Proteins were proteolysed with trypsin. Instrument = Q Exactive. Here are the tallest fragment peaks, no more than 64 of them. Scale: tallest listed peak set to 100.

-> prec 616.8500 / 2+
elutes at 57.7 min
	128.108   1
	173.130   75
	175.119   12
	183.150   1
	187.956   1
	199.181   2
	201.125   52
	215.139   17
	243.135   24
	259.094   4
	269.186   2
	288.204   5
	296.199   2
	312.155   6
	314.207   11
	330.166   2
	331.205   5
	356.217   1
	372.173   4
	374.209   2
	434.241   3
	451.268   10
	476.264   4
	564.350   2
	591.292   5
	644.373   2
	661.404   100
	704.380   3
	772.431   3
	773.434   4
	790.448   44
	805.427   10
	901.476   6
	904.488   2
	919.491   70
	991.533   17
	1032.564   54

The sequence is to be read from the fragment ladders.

The precursor m/z of 616.8500 at charge 2+ translates to a neutral mass of 1231.685 Da.

Stepping through the y ions from the C-terminus, beginning from water plus a proton (19.018):
y1 175.119: +156.101 = R
y2 288.204: +113.085 = L/I
y3 451.268: +163.064 = Y
y4 564.350: +113.082 = L/I
y5 661.404: +97.054 = P
y6 790.448: +129.044 = E
y7 919.491: +129.043 = E
y8 1032.564: +113.073 = L/I
Remainder from the last y ion to MH+: 200.13 = a gap that fits L/I + S, or T + V (order open)

b series, read from the N-terminus, starting from a proton (1.007):
b2 201.125: +200.118 = a gap that fits L/I + S, or T + V (order open)
b3 314.207: +113.082 = L/I

Reading, N- to C-terminus: [200.118 Da]LEEPLYLR (unresolved stretches are given as masses). L = Leu or Ile.

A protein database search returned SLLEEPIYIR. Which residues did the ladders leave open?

Gap 200.118 -> SL (200.116)
The whole peptide comes to 1231.681 Da, against 1231.685 measured.

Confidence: almost certain, 99%
Labelled peaks: y5 = 661.404, a2 = 173.130, y7 = 919.491, y8 = 1032.564, b2 = 201.125, y6 = 790.448, y1 = 175.119, b3 = 314.207, y3 = 451.268, y7-H2O = 901.476, y2 = 288.204, y5^2 = 331.205, internal EE = 259.094, y6-H2O = 772.431, y3-NH3 = 434.241, y5-NH3 = 644.373, b3-H2O = 296.199, y4 = 564.350, internal PIY = 374.209, internal LLE = 356.217
Probably mixed in: LESVTLDMLGR, charge 2, m/z 617.33; its peaks: b2 = 243.135, b3 = 330.166, y4 = 476.264, y5 = 591.292, y6 = 704.380, y7 = 805.427, y8 = 904.488, y9 = 991.533